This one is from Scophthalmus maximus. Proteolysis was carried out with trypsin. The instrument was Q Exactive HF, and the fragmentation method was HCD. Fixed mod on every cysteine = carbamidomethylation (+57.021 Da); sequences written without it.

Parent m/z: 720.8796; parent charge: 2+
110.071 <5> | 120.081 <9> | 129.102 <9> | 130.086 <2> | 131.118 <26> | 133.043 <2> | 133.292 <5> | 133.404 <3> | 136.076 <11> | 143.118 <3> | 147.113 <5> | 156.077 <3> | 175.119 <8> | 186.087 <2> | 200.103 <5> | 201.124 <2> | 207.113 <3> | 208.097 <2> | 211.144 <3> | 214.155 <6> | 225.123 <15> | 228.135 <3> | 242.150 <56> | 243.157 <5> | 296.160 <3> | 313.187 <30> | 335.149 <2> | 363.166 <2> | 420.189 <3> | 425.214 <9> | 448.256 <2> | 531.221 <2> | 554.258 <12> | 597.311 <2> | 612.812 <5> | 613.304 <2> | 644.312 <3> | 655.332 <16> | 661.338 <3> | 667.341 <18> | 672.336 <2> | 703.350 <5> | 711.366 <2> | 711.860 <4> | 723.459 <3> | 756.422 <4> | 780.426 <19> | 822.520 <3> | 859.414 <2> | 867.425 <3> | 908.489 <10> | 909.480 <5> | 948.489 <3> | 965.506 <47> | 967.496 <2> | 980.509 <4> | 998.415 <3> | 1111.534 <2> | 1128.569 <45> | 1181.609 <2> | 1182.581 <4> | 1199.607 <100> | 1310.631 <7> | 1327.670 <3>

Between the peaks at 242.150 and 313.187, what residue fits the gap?
It works out to 71.037, which fits alanine (A) (residue mass 71.037).

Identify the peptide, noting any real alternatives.
IQAYGQLLESYR (99%)

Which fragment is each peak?
ion	m/z
imm. Y	136.076
y1	175.119
int. GQ	186.087
int. QA	200.103
a2	214.155
b2-NH3	225.123
b2	242.150
b3-NH3	296.160
b3	313.187
int. QAY	363.166
int. QAYG	420.189
y3	425.214
y4	554.258
y11-H2O++	655.332
y5	667.341
y6	780.426
y7	908.489
y8	965.506
y9-NH3	1111.534
y9	1128.569
y10-NH3	1182.581
y10	1199.607
y11-NH3	1310.631
y11	1327.670